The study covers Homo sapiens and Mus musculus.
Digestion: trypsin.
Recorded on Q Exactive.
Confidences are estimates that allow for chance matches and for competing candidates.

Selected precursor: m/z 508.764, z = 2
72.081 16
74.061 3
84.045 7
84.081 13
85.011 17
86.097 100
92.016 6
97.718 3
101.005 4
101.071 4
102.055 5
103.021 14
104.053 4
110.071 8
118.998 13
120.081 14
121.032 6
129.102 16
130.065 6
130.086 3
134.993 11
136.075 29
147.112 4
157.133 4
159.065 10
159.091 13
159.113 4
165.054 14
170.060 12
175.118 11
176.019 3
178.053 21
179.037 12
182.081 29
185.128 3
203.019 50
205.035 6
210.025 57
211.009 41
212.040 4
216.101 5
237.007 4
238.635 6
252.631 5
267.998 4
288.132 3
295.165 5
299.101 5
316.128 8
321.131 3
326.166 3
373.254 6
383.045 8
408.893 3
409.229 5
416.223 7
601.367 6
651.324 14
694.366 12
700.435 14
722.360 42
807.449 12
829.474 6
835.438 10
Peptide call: RYSPFALY (highly likely)
Formula: C50H69N11O12; Calculated mass: 1015.5127 Da; Explained intensity: 35%; Backbone bonds with an ion: 4 of 7; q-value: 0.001
Peak identities: 182.081 = y1; 295.165 = y2; 252.631 = b4 2+; 651.324 = b5; 326.166 = b5 2+; 722.360 = b6; 835.438 = b7; 694.366 = a6; 807.449 = a7; 86.097 = L/I immonium; 120.081 = F immonium; 136.075 = Y immonium
Further peaks fit a co-eluting peptide: WEVIDVVR, 2+, precursor 508.28. Ions: 175.118 = y1; 316.128 = b2; 373.254 = y3; 601.367 = y5; 700.435 = y6; 829.474 = y7